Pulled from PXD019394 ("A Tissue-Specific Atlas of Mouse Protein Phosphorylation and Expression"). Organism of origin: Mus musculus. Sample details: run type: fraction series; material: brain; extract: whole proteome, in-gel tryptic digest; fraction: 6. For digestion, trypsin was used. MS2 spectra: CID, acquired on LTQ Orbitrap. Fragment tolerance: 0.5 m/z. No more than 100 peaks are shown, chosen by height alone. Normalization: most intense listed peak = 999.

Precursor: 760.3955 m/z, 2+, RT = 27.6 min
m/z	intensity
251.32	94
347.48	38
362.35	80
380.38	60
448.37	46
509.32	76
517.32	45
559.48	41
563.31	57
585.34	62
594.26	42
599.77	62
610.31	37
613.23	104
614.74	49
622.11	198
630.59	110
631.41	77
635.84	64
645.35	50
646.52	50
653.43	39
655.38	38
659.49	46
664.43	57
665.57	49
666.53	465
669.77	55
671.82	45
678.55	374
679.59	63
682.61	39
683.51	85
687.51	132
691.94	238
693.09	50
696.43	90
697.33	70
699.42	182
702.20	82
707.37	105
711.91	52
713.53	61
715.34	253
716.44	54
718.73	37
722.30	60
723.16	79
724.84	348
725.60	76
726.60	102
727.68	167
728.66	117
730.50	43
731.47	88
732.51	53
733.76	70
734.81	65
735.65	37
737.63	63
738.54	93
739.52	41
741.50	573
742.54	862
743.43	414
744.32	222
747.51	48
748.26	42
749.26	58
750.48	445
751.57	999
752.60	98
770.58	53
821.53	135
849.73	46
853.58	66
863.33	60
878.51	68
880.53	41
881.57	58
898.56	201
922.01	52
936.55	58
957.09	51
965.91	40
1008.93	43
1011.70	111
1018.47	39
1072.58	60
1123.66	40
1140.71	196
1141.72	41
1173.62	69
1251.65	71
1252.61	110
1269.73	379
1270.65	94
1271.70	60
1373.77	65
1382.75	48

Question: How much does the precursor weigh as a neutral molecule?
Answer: 1518.776 Da, from (m/z − 1.00728) × 2.

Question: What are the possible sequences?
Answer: HLEELQANHTSLK (very strong, 99%)

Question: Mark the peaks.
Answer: 751.57 prec-18^2; 750.48 b6; 1269.73 y11; 691.94 y12^2; 898.56 y8; 1140.71 y10; 699.42 y6; 821.53 b7; 687.51 b12^2; 1011.70 y9; 1252.61 y11-17; 251.32 b2; 1270.65 y11+i; 362.35 b3-18; 509.32 b4; 1251.65 y11-18; 1173.62 b10; 1373.77 b12; 585.34 y5; 1072.58 b9; 380.38 b3; 881.57 y8-17; 770.58 y7; 1382.75 y12; 448.37 y4; 880.53 y8-18; 1141.72 y10+i; 1123.66 y10-17

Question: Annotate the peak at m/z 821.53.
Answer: m/z 821.53 corresponds to b7, i.e. the first 7 residues (HLEELQA), charge 1+.

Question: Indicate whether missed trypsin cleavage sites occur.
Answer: No.